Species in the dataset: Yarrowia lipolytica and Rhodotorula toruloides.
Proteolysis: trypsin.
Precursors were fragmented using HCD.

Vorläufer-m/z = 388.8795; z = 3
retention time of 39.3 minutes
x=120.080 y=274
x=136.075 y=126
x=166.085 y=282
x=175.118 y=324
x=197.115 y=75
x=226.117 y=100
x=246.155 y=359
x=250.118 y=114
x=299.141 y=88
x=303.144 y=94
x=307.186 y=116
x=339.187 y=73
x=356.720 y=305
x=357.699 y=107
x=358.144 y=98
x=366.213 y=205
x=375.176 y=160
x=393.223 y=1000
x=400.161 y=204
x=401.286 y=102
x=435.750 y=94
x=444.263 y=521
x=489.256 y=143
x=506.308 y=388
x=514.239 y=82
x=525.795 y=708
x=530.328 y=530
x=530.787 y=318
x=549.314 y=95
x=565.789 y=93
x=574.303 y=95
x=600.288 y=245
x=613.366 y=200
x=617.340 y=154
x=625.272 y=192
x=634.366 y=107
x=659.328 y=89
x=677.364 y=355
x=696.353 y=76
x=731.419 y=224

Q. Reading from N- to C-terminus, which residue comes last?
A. R (arginine).

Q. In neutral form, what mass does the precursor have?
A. 1163.617 Da, i.e. (m/z − 1.00728) × 3.

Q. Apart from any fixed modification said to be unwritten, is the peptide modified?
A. No.

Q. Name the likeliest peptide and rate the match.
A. NYRPQLFAR
Chance of being right: 99%
Not ruled out: n/a

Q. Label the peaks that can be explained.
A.
imm. F 120.080
imm. Y 136.075
y1 175.118
y3++ 197.115
internal PQ 226.117
y2 246.155
a2 250.118
y6-NH3++ 357.699
y6++ 366.213
y3 393.223
y7-NH3++ 435.750
y7++ 444.263
y4 506.308
b4-NH3 514.239
y8++ 525.795
y5-NH3 617.340
y5 634.366
b5 659.328
y6 731.419

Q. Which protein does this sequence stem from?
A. FGENESH: predicted gene_8.422 protein (FGENESH: predicted gene_8.422, A0A0K3CNF1, Rhodotorula toruloides), residues 314 to 322 (not unique: other genes encoding it, 4).

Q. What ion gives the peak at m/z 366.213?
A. Assignment for m/z 366.213: y6++, i.e. the last 6 residues (PQLFAR), charge 2+.